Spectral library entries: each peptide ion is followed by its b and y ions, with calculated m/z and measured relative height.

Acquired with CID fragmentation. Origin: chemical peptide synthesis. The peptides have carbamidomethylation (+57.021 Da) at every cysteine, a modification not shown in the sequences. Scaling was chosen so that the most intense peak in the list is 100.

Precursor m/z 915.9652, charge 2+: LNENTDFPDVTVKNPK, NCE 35
357.1768, 2 b3 | 358.2085, 12 y3 | 471.2198, 3 b4 | 486.3035, 9 y4 | 572.2675, 20 b5 | 572.8217, 11 y10++
585.3719, 8 y5 | 680.8590, 1 y12++ | 686.4196, 23 y6 | 687.2944, 26 b6 | 737.8804, 13 y13++ | 785.4880, 29 y7
794.3861, 5 b14++ | 802.4017, 21 y14++ | 834.3629, 12 b7 | 842.9125, 2 b15++ | 859.4232, 13 y15++ | 900.5149, 6 y8
997.5677, 100 y9 | 1046.4425, 7 b9 | 1144.6361, 68 y10 | 1145.5110, 49 b10 | 1246.5586, 2 b11 | 1259.6631, 20 y11
1345.6271, 3 b12 | 1360.7107, 12 y12 | 1473.7220, 2 b13 | 1474.7537, 5 y13 | 1587.7649, 10 b14 | 1603.7963, 1 y14

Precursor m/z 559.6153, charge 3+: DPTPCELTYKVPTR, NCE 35
213.0870, 2 b2 | 314.1347, 10 b3 | 373.2194, 4 y3 | 432.7505, 2 y7++ | 472.2878, 2 y4 | 489.2926, 31 y8++
553.8138, 14 y9++ | 633.8292, 4 y10++ | 682.3556, 100 y11++ | 732.8794, 18 y12++

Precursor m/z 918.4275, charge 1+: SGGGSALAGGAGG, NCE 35
389.1779, 7 y6 | 417.1729, 4 b6 | 502.2620, 16 y7 | 530.2569, 10 b7 | 573.2991, 9 y8 | 601.2940, 28 b8
658.3155, 10 b9 | 660.3311, 9 y9 | 715.3369, 17 b10 | 717.3526, 6 y10 | 774.3741, 17 y11 | 786.3741, 100 b11
843.3955, 51 b12

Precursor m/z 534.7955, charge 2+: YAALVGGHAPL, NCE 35
229.1547, 21 y2 | 235.1077, 23 b2 | 247.6397, 2 y5++ | 300.1918, 7 y3 | 306.1448, 33 b3 | 325.6847, 3 y7++
385.2032, 3 b8++ | 417.7452, 10 y9++ | 419.2289, 42 b4 | 420.7218, 16 b9++ | 437.2507, 5 y4 | 453.2638, 3 y10++
469.2481, 45 b10++ | 494.2722, 17 y5 | 518.2973, 75 b5 | 551.2936, 100 y6 | 575.3188, 10 b6 | 632.3402, 3 b7
650.3621, 83 y7 | 763.4461, 23 y8 | 769.3992, 9 b8 | 834.4832, 39 y9 | 840.4363, 47 b9 | 905.5203, 2 y10
937.4890, 3 b10

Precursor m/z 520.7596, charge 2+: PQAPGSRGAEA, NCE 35
226.1186, 49 b2 | 297.1557, 59 b3 | 347.6852, 1 b7++ | 372.6854, 8 y8++ | 408.2039, 3 y9++ | 411.7145, 9 b9++
476.2358, 35 b10++ | 503.2572, 24 y5 | 538.2620, 9 b6 | 590.2892, 1 y6 | 694.3631, 3 b7 | 744.3635, 100 y8
815.4006, 59 y9 | 822.4217, 2 b9 | 943.4592, 4 y10

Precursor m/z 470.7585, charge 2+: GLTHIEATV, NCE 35
219.1339, 24 y2 | 272.1605, 6 b3 | 290.1711, 12 y3 | 412.2191, 62 b8++ | 522.3035, 6 b5 | 651.3461, 29 b6
722.3832, 47 b7 | 770.4043, 6 y7 | 823.4308, 100 b8

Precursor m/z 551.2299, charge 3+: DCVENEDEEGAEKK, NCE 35
238.1474, 1 y4++ | 266.6581, 2 y5++ | 275.2078, 2 y2 | 276.0649, 12 b2 | 375.1333, 2 b3 | 395.7007, 1 y7++
453.2142, 2 y8++ | 504.1759, 2 b4 | 517.7355, 2 y9++ | 532.3090, 3 y5 | 574.7570, 6 y10++ | 639.2782, 32 y11++
661.3515, 1 y6 | 688.8124, 100 y12++ | 753.2885, 3 b13++ | 790.3941, 1 y7

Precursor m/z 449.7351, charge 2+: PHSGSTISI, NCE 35
132.1019, 7 y1 | 219.1339, 72 y2 | 235.1190, 3 b2 | 322.1510, 3 b3 | 332.2180, 8 y3 | 340.6718, 6 b7++
379.1725, 1 b4 | 384.1878, 54 b8++ | 433.2657, 4 y4 | 466.2045, 4 b5 | 567.2521, 8 b6 | 577.3192, 1 y6
664.3512, 2 y7 | 680.3362, 100 b7 | 767.3682, 36 b8

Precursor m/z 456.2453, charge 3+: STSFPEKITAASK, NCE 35
189.0870, 15 b2 | 305.1819, 2 y3 | 376.2191, 5 y4 | 445.7346, 3 b8++ | 472.7742, 13 y9++ | 477.2667, 6 y5
496.2584, 2 b9++ | 546.3084, 8 y10++ | 589.8244, 100 y11++ | 590.3508, 81 y6 | 640.3483, 6 y12++

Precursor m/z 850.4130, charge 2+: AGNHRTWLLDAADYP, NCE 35
279.1339, 2 y2 | 468.7436, 1 b8++ | 525.2856, 1 b9++ | 536.2351, 4 y5 | 582.7991, 5 b10++ | 618.3176, 5 b11++
653.8362, 6 b12++ | 711.3497, 55 b13++ | 729.3622, 4 y12++ | 764.3461, 2 y7 | 786.3837, 4 y13++ | 792.8813, 100 b14++
823.3958, 7 b7 | 936.4799, 4 b8 | 1049.5640, 7 b9 | 1164.5908, 8 b10 | 1235.6279, 2 b11 | 1306.6650, 1 b12
1421.6920, 6 b13

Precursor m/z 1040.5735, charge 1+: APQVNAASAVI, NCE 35
396.2242, 2 b4 | 510.2671, 9 b5 | 581.3042, 12 b6 | 645.3566, 2 y7 | 652.3413, 9 b7 | 739.3734, 7 b8
810.4105, 34 b9 | 872.4836, 1 y9 | 909.4789, 100 b10

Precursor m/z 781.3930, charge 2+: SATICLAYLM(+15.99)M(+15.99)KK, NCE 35
260.1241, 5 b3 | 275.2078, 3 y2 | 373.2082, 3 b4 | 422.2432, 8 y3 | 423.2166, 4 y6++ | 458.7352, 2 y7++
515.2772, 11 y8++ | 533.2388, 5 b5 | 569.2786, 22 y4 | 595.2925, 19 y9++ | 646.3229, 4 b6 | 651.8345, 21 y10++
682.3626, 27 y5 | 702.3584, 33 y11++ | 708.3402, 4 b12++ | 717.3600, 100 b7 | 737.8770, 4 y12++ | 845.4260, 49 y6
880.4233, 6 b8 | 916.4631, 52 y7 | 993.5074, 5 b9 | 1029.5471, 35 y8 | 1140.5427, 3 b10 | 1189.5778, 43 y9
1287.5781, 3 b11 | 1302.6619, 5 y10 | 1403.7095, 1 y11 | 1415.6731, 3 b12